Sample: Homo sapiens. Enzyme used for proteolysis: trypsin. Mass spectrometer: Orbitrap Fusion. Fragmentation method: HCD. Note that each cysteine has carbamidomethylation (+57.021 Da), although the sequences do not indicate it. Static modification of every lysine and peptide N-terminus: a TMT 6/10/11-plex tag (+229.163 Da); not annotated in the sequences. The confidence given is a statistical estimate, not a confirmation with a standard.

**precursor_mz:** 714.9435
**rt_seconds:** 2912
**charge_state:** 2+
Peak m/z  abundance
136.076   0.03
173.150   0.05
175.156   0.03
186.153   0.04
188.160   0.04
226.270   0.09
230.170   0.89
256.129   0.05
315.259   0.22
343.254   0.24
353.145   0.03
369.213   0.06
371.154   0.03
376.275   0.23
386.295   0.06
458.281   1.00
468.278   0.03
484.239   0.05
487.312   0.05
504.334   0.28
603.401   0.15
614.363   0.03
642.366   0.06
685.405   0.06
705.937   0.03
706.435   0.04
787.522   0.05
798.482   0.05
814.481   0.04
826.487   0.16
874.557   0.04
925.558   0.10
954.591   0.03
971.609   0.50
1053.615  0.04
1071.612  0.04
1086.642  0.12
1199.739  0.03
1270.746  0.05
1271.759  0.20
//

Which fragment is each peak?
[(230.170, "intact tag"), (256.129, "int. PSA"), (315.259, "a1+"), (343.254, "b1+"), (369.213, "int. PSAL"), (371.154, "int. DPSA"), (376.275, "y1+"), (458.281, "b2+"), (468.278, "int. PSALV"), (487.312, "y2-NH3+"), (504.334, "y2+"), (603.401, "y3+"), (642.366, "b4+"), (705.937, "precursor-H2O++"), (706.435, "precursor-NH3++"), (787.522, "y5+"), (826.487, "b6+"), (874.557, "y6+"), (925.558, "b7+"), (971.609, "y7+"), (1053.615, "b8+"), (1086.642, "y8+")]

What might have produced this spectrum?
IDPSALVQK (high, 99%)